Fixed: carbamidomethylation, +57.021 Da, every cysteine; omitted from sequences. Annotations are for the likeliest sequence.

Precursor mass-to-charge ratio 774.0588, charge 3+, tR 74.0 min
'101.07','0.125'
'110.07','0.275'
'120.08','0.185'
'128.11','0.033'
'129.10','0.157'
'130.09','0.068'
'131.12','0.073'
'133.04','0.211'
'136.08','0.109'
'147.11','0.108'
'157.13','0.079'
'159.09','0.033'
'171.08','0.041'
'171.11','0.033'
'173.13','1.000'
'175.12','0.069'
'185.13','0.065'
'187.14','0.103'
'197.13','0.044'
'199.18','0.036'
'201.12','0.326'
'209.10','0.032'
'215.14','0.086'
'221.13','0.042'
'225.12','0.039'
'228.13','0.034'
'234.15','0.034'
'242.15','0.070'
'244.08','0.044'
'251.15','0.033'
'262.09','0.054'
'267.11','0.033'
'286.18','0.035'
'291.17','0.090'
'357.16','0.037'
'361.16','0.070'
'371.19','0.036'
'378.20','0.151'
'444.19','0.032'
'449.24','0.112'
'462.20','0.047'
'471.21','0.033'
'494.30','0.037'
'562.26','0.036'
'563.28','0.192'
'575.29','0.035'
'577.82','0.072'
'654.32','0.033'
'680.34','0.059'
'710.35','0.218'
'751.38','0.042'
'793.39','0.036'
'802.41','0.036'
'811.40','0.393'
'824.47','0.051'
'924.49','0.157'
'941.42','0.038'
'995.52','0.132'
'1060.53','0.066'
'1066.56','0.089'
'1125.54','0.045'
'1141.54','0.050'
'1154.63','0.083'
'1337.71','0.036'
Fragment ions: y1 +K (147.11) | y2 +S (234.15) | y3 +G (291.17) | y4 +S (378.20) | y5 +A (449.24) | y5(2+) (225.12) | y6 +N (563.28) | y7 +F (710.35) | y8 +T (811.40) | y9 +I (924.49) | y10 +A (995.52) | y11 +A (1066.56) | y14 +GTL (1337.71) | y16(2+) +HE (802.41) | y21(2+) (1060.53) | b2 +TV (201.12) | b3 +C (361.16) | b4 +T (462.20) | b5 +I (575.29) | b11 (1141.54) | y1-18 (129.10) | y1-17 (130.09) | y8-18 (793.39) | b4-18 (444.19) | b11-18(2+) (562.26) | a2 (173.13) | internal-IA-28 (157.13) | internal-IA (185.13) | internal-TI-28 (187.14) | internal-TI-18 (197.13) | internal-AH (209.10) | internal-TI (215.14) | internal-CT-18 (244.08) | internal-CT (262.09) | internal-HE (267.11) | internal-TIA (286.18) | H immonium (110.07) | F immonium (120.08) | C(cam) immonium (133.04)
Putative peptide: TVCTIAAHEGTLAAITFNASGSK
Confidence in the match: very high, 99%
Alternative assignments: none
Monoisotopic mass: 2319.1529 Da
Precursor error: +0.7 ppm
Bond coverage: 18 of 22
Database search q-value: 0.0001
Source protein: WD repeat domain phosphoinositide-interacting protein 1 (WIPI1, Q5MNZ9)
Observed mass: 2319.155 Da

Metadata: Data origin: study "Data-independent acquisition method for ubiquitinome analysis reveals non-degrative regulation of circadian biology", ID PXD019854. Organism: Homo sapiens. Sample details: strain: U2OS; material: cells; treatment: MG132 (proteasome inhibitor); dose: 10 µM; time: 4 h; medium: DMEM with 10% fetal bovine serum; extract: diGly (K-ε-GG) antibody enrichment; fraction: pool P1. Digestion: trypsin. Tandem mass spectra were obtained on Q Exactive by means of HCD fragmentation.